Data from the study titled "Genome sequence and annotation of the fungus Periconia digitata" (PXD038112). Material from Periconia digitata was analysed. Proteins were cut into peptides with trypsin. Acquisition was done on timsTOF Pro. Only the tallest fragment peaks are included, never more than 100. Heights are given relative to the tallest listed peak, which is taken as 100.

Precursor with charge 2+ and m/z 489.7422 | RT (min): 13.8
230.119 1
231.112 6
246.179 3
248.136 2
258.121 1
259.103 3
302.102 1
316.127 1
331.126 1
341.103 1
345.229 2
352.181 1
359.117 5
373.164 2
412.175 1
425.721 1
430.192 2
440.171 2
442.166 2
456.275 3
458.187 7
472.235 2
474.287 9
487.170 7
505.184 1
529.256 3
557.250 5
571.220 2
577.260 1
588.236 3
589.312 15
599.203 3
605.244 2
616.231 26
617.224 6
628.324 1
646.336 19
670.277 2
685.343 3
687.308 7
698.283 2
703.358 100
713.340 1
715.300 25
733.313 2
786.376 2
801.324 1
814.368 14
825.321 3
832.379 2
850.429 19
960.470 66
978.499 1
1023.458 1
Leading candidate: QFGGDEVVK
Confidence in the match: almost certain
Next best: nothing close
Formula: C43H67N11O15
Monoisotopic mass: 977.4818 Da
Error: -12.2 ppm
Matched intensity: 64%
Cleavages seen: 7 of 8
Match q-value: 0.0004
Precursor neutral mass: 977.470 Da
Peptide ends: one end was not made by the enzyme
Ion assignments: y2 (246.179) | a2 (248.136) | b2-H2O (258.121) | b2-NH3 (259.103) | b3-NH3 (316.127) | y7++ (352.181) | int GGDE (359.117) | y8++ (425.721) | y4-H2O (456.275) | y4 (474.287) | y5 (589.312) | b6-H2O (616.231) | b6-NH3 (617.224) | y6-H2O (628.324) | y6 (646.336) | y7-H2O (685.343) | y7 (703.358) | b7-H2O (715.300) | b7 (733.313) | b8-H2O (814.368) | b8 (832.379) | y8 (850.429)